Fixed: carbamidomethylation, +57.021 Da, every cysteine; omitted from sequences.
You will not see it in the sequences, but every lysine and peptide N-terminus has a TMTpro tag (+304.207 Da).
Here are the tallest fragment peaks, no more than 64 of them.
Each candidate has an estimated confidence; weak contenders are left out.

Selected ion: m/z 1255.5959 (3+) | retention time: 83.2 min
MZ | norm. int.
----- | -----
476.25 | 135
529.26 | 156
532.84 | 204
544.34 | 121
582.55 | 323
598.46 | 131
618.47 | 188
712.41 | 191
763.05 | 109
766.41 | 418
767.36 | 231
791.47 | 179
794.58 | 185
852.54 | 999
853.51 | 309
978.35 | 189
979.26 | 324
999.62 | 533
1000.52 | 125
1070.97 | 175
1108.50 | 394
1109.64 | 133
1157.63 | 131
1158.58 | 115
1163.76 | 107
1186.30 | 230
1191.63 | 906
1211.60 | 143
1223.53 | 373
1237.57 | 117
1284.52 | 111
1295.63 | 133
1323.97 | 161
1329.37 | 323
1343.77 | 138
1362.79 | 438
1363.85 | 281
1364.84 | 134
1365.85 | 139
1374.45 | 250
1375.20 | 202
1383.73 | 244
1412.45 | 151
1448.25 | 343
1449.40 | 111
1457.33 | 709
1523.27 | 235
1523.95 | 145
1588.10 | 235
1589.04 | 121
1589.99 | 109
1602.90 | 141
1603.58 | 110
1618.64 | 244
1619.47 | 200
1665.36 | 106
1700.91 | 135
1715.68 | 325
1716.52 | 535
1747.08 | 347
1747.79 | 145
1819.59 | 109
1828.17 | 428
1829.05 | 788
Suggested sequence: ASQEASTEDPSGEQAQEEDQADSAFPLLSLGPR (0.90)
Formula: C151[13C]7H247N41[15N]2O63
Matched intensity: 44%
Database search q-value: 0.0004
Protein: Phosphatidylinositol 3,4,5-trisphosphate-dependent Rac exchanger 1 protein (PREX1, Q8TCU6)
Taxon: Homo sapiens
Precursor neutral mass: 3763.766 Da
Residues whose order the peaks leave open: A1-Q3, S6-T7, D9-E17, E18-Q20, A21-D22, S23-A24, P26-L28, S29-G31, P32-R33
Assigned peaks: 852.54 y8; 1457.33 b25^2; 999.62 y9; 1108.50 b8; 1223.53 b9 or y23^2; 1747.08 b31^2; 1448.25 b25-18^2; 1715.68 y16; 979.26 b7; 1329.37 y25^2; 853.51 y8+i; 1383.73 b24^2; 1618.64 b28^2; 1588.10 y30^2; 1523.27 y29^2; 791.47 b5; 529.26 y5; 1211.60 b20^2; 1343.77 y13; 1109.64 b8+i; 1295.63 b22-18^2; 1157.63 y11; 1000.52 y9+i; 1158.58 y11+i

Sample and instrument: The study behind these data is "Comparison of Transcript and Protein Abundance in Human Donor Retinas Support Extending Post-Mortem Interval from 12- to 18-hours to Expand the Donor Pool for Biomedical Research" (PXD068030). The sample analysed here came from Homo sapiens. The sample: material: retina (macular punch inferior to fovea); mixed in multiplex: post-mortem interval 12 h and 18 h, 7 donors; fraction: high pH fraction 20% acetonitrile. The digestion used trypsin. Mass spectrometer: Orbitrap Eclipse. Fragmentation method: CID. Fragment m/z values are accurate only to about 0.5.